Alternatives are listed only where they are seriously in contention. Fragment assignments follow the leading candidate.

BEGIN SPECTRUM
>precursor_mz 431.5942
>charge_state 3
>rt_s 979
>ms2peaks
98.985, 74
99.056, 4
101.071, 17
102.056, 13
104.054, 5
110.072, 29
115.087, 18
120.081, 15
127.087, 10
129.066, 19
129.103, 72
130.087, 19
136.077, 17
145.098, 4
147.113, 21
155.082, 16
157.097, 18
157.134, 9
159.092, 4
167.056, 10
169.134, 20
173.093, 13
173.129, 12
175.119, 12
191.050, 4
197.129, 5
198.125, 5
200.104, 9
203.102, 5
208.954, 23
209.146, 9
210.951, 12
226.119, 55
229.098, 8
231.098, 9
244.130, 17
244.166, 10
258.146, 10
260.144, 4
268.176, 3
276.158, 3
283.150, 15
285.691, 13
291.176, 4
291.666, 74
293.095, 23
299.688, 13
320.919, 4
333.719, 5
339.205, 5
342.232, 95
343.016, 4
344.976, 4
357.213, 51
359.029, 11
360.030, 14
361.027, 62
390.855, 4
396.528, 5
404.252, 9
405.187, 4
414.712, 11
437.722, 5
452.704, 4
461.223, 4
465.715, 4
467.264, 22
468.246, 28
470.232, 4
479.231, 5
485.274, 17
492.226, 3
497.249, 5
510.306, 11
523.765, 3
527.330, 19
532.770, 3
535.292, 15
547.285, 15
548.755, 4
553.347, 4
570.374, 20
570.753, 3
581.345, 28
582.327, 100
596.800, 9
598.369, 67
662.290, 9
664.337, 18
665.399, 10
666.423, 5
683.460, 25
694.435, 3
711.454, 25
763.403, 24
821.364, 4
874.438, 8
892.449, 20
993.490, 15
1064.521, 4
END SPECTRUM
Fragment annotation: y1 +K 147.113; y2 +D[Dehydrated] 244.130; y3 +I 357.213; y4 +Q 485.274; y5 +P 582.327; y5 2+ 291.666; b4 527.330; b5 +A 598.369; b5 2+ 299.688; b6 +I 711.454; y1-H2O 129.103; y1-NH3 130.087; y2-H2O 226.119; y3-H2O 339.205; y4-H2O 467.264; y4-NH3 468.246; y5-NH3 2+ 283.150; b2-NH3 268.176; b4-NH3 510.306; b5-NH3 581.345; b5-NH3 2+ 291.176; a5 570.374; a6 683.460; imm. Q 101.071; imm. E 102.056
Rank 1: KRIEAIPQID[Dehydrated]K (prob. 0.90)
PTMs: dehydration on D10 | Chemical formula: C58H101N17O16 | Theoretical neutral mass: 1291.7612 Da | Error: -0.3 ppm | Bond coverage: 7 of 10 | From protein: Glutathione S-transferase class-mu 26 kDa isozyme (P08515) | Location: 181-191 | Measured neutral mass: 1291.761 Da | Residues the ladder does not order: K1-E4

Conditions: Sample origin: Homo sapiens. Recorded for this sample: material: cell lysate GST pull-down; extract: GST affinity purification, tryptic peptides. The protein sample was treated with trypsin for digestion. Instrument: Q Exactive (fragmentation by HCD).